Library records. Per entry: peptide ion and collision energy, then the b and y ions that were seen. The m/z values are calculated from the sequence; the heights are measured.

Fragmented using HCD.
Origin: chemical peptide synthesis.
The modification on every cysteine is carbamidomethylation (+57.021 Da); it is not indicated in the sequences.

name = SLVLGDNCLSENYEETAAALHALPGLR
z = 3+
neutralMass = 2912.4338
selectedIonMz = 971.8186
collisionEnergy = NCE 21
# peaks
    (201.123) 6 = b_2
    (300.192) 14 = b_3
    (413.276) 5 = b_4
    (442.277) 2 = y_4
    (470.297) 2 = b_5
    (585.324) 2 = b_6
    (763.457) 2 = y_7
    (859.398) 2 = b_8
    (863.450) 2 = y_16^2+
    (927.971) 2 = y_17^2+
    (971.487) 10 = y_18^2+
    (972.482) 100 = b_9
    (1028.029) 4 = y_19^2+
    (1108.044) 3 = y_20^2+
    (1165.066) 3 = y_21^2+
    (1222.579) 2 = y_22^2+
    (1251.090) 11 = y_23^2+
    (1307.632) 3 = y_24^2+
//

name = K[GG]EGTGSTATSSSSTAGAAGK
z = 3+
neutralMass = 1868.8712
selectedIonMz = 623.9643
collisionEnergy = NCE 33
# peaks
    (147.113) 5 = y_1
    (204.134) 21 = y_2
    (275.171) 29 = y_3
    (346.208) 11 = y_4
    (372.188) 19 = b_2
    (388.183) 10 = b_7^2+
    (403.230) 38 = y_5
    (423.701) 8 = b_8^2+
    (429.209) 5 = b_3
    (530.257) 11 = b_4
    (575.315) 45 = y_7
    (587.278) 13 = b_5
    (662.347) 75 = y_8
    (674.310) 22 = b_6
    (749.379) 100 = y_9
    (775.358) 45 = b_7
    (836.411) 91 = y_10
    (846.395) 60 = b_8
    (923.443) 66 = y_11
    (947.443) 15 = b_9
    (1024.491) 35 = y_12
    (1034.475) 4 = b_10
    (1095.528) 5 = y_13
//

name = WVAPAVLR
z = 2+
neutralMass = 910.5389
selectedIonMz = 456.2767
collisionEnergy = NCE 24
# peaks
    (175.119) 1 = y_1
    (278.184) 7 = y_5^2+
    (286.155) 33 = b_2
    (313.703) 6 = y_6^2+
    (357.192) 10 = b_3
    (458.309) 2 = y_4
    (555.361) 51 = y_5
    (626.398) 100 = y_6
    (725.467) 16 = y_7
//

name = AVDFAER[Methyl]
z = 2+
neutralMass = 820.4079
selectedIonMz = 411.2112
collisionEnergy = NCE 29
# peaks
    (171.113) 24 = b_2
    (189.135) 16 = y_1
    (286.140) 7 = b_3
    (318.177) 4 = y_2
    (389.214) 14 = y_3
    (536.283) 33 = y_4
    (633.288) 3 = b_6
    (651.310) 100 = y_5
    (750.378) 3 = y_6
//

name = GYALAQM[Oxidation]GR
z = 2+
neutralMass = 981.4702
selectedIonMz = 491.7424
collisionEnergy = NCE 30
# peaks
    (221.092) 65 = b_2
    (232.140) 6 = y_2
    (289.639) 10 = y_5^2+
    (292.129) 75 = b_3
    (346.181) 13 = y_6^2+
    (379.176) 8 = y_3
    (381.700) 5 = y_7^2+
    (507.234) 37 = y_4
    (578.271) 100 = y_5
    (691.356) 49 = y_6
    (762.393) 47 = y_7
//

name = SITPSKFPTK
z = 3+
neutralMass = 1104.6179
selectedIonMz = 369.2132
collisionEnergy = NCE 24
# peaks
    (147.113) 10 = y_1
    (201.123) 21 = b_2
    (246.644) 2 = y_4^2+
    (248.160) 4 = y_2
    (302.171) 4 = b_3
    (345.213) 22 = y_3
    (354.208) 6 = y_6^2+
    (402.734) 89 = y_7^2+
    (453.258) 100 = y_8^2+
    (492.282) 11 = y_4
    (620.377) 5 = y_5
    (707.409) 26 = y_6
    (804.461) 11 = y_7
//

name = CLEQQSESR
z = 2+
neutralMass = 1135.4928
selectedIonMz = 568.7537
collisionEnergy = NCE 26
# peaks
    (175.119) 3 = y_1
    (262.151) 14 = y_2
    (274.122) 42 = b_2
    (367.675) 1 = y_6^2+
    (391.194) 6 = y_3
    (403.165) 27 = b_3
    (432.196) 2 = y_7^2+
    (478.226) 28 = y_4
    (488.738) 3 = y_8^2+
    (531.223) 7 = b_4
    (606.284) 29 = y_5
    (659.282) 4 = b_5
    (734.343) 43 = y_6
    (863.385) 100 = y_7
    (875.356) 1 = b_7
    (976.469) 7 = y_8
//

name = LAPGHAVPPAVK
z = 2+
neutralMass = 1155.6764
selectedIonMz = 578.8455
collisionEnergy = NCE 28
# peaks
    (147.113) 7 = y_1
    (185.128) 3 = b_2
    (246.181) 2 = y_2
    (409.748) 13 = y_8^2+
    (438.259) 3 = y_9^2+
    (476.262) 2 = b_5
    (486.785) 100 = y_10^2+
    (511.324) 15 = y_5
    (522.303) 9 = y_11^2+
    (547.299) 2 = b_6
    (610.392) 4 = y_6
    (646.367) 6 = b_7
    (681.429) 6 = y_7
    (818.488) 1 = y_8
    (875.510) 2 = y_9
    (911.510) 2 = b_10
    (972.562) 4 = y_10
//